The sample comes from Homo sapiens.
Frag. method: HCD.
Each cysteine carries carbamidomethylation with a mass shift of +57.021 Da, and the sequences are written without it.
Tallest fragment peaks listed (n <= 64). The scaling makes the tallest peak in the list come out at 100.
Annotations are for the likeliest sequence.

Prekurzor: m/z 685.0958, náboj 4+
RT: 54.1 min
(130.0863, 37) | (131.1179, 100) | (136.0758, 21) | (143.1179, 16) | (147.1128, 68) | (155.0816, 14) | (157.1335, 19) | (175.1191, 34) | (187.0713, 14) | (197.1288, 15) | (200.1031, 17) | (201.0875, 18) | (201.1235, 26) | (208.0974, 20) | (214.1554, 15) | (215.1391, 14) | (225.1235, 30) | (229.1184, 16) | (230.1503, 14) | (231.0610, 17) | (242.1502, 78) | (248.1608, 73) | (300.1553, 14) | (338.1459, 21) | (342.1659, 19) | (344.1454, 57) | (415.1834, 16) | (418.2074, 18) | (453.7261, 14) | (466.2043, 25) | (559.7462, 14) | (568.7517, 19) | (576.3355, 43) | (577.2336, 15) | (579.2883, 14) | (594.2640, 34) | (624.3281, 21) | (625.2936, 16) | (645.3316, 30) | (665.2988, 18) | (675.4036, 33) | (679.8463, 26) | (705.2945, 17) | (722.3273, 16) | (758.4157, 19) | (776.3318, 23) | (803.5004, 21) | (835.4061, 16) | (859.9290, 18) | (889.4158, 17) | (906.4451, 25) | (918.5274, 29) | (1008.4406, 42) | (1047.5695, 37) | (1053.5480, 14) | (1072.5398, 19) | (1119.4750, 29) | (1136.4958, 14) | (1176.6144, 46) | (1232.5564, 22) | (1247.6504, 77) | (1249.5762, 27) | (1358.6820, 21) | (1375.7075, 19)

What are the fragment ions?
130.0863 -> y1-NH3, 147.1128 -> y1, 197.1288 -> int. TL-H2O, 200.1031 -> int. QA, 201.0875 -> int. EA, 201.1235 -> int. LD-CO, 214.1554 -> a2, 215.1391 -> int. TL, 225.1235 -> b2-NH3, 229.1184 -> int. LD, 230.1503 -> y2-H2O, 231.0610 -> int. DD, 242.1502 -> b2, 248.1608 -> y2, 300.1553 -> int. ALD, 338.1459 -> int. EAH, 344.1454 -> int. LDD, 415.1834 -> int. ALDD, 418.2074 -> b7++, 453.7261 -> b8++, 466.2043 -> int. QEAH, 576.3355 -> y5, 579.2883 -> b5, 624.3281 -> y11++, 625.2936 -> b11++, 675.4036 -> y6, 679.8463 -> y12-NH3++, 803.5004 -> y7, 835.4061 -> b7, 859.9290 -> y15++, 889.4158 -> b8-NH3, 906.4451 -> b8, 918.5274 -> y8, 1047.5695 -> y9, 1176.6144 -> y10, 1232.5564 -> b11-NH3, 1247.6504 -> y11, 1249.5762 -> b11, 1358.6820 -> y12-NH3, 1375.7075 -> y12

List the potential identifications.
{"LQEAHQQALDDLQAEEDKVNTLTK": "confident, 99%"}

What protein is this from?
Myosin-7 (MYH7, P12883), residues 999 to 1022.

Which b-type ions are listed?
b2, b5, b7, b8 and b11.

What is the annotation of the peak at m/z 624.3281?
m/z 624.3281 represents y11++, namely the last 11 residues (AEEDKVNTLTK), charge 2+.

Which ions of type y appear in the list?
y1, y2, y5, y6, y7, y8, y9, y10, y11, y12 and y15.